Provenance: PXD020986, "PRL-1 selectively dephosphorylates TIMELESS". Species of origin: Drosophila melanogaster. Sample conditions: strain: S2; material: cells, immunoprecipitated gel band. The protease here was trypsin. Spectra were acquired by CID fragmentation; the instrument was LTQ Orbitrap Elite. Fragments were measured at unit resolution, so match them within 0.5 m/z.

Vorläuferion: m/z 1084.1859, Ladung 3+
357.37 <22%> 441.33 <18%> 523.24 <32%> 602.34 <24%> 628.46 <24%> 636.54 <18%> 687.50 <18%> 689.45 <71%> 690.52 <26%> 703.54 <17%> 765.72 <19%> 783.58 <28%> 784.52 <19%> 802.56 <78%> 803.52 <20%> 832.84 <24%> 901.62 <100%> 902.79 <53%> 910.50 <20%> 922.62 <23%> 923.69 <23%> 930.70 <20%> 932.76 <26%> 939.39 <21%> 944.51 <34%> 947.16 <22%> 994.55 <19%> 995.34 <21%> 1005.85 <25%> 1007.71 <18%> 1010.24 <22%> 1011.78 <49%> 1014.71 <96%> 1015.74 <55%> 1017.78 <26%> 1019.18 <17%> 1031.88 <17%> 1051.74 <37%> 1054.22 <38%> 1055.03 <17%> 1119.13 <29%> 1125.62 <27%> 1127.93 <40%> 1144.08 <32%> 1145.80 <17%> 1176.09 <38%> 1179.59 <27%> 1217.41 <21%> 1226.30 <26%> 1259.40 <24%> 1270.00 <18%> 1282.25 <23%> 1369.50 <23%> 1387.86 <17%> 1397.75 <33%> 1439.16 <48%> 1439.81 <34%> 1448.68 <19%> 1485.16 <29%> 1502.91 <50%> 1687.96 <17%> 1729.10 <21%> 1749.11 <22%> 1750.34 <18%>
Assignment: EAPEEARPDNYM(ox)VSN(deam)GTNMLLVIC(cam)ATPIK (speculative, 35%); else EAPEEARPDNYMVSN(deam)GTNM(ox)LLVIC(cam)ATPIK (speculative, 25%); else EAPEEARP(ox)DNYMVSN(deam)GTNMLLVIC(cam)ATPIK (speculative, 10%); else EAP(ox)EEARPDNYMVSN(deam)GTNMLLVIC(cam)ATPIK (speculative, 10%)
Neutral mass: 3249.536 Da
Fragment matches (first sequence):
- 357.37: y3+
- 689.45: y6+
- 802.56: y7+
- 901.62: y8+
- 1014.71: y9+
- 1127.93: y10+
- 1017.78: y27+++
- 783.58: b7+
- 1119.13: b20++
- 690.52: y6+ isotope
- 902.79: y8+ isotope
- 1015.74: y9+ isotope